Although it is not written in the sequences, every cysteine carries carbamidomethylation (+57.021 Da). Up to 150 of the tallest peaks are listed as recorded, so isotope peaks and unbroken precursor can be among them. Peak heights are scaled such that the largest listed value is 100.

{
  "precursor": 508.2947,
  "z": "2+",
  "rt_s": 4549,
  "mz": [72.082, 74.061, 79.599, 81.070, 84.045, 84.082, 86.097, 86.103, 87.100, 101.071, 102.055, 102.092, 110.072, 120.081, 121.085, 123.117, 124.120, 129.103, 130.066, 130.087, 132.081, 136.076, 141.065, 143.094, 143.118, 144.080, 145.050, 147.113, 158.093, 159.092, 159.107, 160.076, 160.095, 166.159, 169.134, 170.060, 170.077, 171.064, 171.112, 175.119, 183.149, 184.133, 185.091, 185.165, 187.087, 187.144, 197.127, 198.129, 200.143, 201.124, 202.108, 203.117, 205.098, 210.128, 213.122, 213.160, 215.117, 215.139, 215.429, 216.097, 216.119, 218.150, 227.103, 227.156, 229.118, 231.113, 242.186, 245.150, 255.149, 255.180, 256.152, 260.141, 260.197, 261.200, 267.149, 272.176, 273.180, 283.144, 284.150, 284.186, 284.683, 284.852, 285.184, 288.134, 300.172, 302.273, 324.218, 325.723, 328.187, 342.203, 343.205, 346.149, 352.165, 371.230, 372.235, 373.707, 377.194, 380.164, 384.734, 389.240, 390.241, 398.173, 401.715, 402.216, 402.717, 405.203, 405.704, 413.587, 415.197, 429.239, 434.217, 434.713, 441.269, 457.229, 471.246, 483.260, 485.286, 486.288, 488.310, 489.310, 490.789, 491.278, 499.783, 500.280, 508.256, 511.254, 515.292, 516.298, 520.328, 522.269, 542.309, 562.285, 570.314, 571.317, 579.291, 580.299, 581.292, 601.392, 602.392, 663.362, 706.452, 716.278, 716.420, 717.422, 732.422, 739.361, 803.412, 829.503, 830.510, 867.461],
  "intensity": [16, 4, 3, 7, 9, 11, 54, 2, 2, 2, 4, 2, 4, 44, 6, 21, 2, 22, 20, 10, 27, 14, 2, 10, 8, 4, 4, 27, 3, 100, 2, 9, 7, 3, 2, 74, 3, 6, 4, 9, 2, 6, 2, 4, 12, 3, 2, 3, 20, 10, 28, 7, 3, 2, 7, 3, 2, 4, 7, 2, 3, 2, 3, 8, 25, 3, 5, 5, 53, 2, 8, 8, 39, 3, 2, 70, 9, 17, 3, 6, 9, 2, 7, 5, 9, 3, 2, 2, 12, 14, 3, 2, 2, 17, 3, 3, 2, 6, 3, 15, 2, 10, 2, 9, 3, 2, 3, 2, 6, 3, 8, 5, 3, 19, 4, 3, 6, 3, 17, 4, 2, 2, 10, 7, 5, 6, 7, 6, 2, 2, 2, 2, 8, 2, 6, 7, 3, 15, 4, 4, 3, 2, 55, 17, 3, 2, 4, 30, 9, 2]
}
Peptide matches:
* WLDIVELK, 99%
Modified residues: none; Chemical formula: C49H78N10O13; Theoretical neutral mass: 1014.5750 Da; Share of listed intensity explained: 46%; Taxon: Ectocarpus siliculosus; Neutral mass: 1014.575 Da
Identified fragments: 72.082 [V immonium], 84.045 [E-H2O immonium], 84.082 [K-NH3 immonium], 86.097 [L/I immonium], 87.100 [L/I immonium 13C], 102.055 [E immonium], 129.103 [y1-H2O], 130.087 [y1-NH3], 147.113 [y1], 159.092 [W immonium], 160.095 [W immonium 13C], 242.186 [y2-H2O], 260.197 [y2], 261.200 [y2 13C], 272.176 [a2], 273.180 [a2 13C], 300.172 [b2], 328.187 [int DIV], 342.203 [int LDI], 343.205 [int LDI 13C], 371.230 [y3-H2O], 372.235 [y3-H2O 13C], 389.240 [y3], 390.241 [y3 13C], 415.197 [b3], 441.269 [int LDIV], 457.229 [int DIVE], 488.310 [y4], 489.310 [y4 13C], 499.783 [prec-NH3++], 601.392 [y5], 602.392 [y5 13C], 716.420 [y6], 717.422 [y6 13C], 829.503 [y7], 830.510 [y7 13C]

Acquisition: The sample was taken from Ectocarpus siliculosus. Experimental condition: strain: Ec32; material: histones from isolated nuclei; extract: acid-extracted histones, SDS-PAGE gel band, protease digest. Protein cleavage by trypsin. Fragmentation: HCD; instrument: Q Exactive HF-X.